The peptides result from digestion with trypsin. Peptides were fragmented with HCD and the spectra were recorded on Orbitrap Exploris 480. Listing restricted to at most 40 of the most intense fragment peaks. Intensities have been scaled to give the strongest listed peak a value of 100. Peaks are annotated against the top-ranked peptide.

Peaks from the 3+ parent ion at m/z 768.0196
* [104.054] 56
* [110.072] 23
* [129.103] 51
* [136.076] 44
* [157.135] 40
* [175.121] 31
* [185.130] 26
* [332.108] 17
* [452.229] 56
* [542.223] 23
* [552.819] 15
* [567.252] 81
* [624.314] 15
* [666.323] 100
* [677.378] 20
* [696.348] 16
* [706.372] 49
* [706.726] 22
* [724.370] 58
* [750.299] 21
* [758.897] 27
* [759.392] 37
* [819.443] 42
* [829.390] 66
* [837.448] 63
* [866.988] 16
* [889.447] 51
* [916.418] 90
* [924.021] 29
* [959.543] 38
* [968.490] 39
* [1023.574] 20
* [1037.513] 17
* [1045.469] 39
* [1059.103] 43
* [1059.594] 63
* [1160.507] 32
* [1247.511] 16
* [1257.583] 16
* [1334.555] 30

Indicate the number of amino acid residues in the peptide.
20 residues.

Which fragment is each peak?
{"immonium M": 104.054, "immonium H": 110.072, "immonium Y": 136.076, "y1": 175.121, "int(SDE)": 332.108, "y3": 452.229, "y4": 567.252, "y5": 666.323, "b7": 724.370, "b8-H2O": 819.443, "y6": 829.390, "b8": 837.448, "y7": 916.418, "b9": 968.490, "b10-H2O": 1037.513, "y8": 1045.469, "y9": 1160.507, "y10": 1247.511, "b12": 1257.583, "y11": 1334.555}

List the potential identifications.
LVHSGETIMSSDESYVDYNR (confidence 0.99)

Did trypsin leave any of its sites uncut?
Zero missed sites.

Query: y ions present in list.
y1, y3, y4, y5, y6, y7, y8, y9, y10 and y11.